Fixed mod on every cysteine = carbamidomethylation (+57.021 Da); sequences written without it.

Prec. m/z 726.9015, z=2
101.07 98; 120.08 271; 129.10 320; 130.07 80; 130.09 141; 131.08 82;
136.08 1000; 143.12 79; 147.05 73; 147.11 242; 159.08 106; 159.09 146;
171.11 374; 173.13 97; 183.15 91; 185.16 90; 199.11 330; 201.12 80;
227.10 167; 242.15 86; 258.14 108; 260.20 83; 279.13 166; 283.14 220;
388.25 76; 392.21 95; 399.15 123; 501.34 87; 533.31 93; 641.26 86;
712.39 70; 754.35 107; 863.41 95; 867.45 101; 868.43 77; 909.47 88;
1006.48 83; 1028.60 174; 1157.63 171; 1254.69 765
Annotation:
101.07 Q immonium
129.10 y1-H2O
130.09 y1-NH3
147.11 y1
171.11 a2
199.11 b2
258.14 y2-NH3
388.25 y3
399.15 int(PEGD)
501.34 y4
1028.60 y9
1157.63 y10
1254.69 y11
Top candidate: PTPEGDLEILLQK - very strong
PTMs: none
Share of listed intensity explained: 44%
Backbone bonds with an ion: 6 of 12
Protein match: Beta-lactoglobulin (LGB, P02754)
Position in protein: 64-76
Residues whose order the peaks leave open: P1-T2, G5-I9, L11-Q12

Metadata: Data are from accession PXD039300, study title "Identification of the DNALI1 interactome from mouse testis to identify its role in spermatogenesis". Sample: Mus musculus. The sample: material: testis; genotype: wild type; treatment: anti-DNALI1 immunoprecipitation; extract: anti-DNALI1 immunoprecipitate; method: Orbitrap Fusion HCD DDA. The proteins underwent trypsin digestion. Peaks come from MaxQuant's processed lists, in which most multiply charged fragments are given as 1+.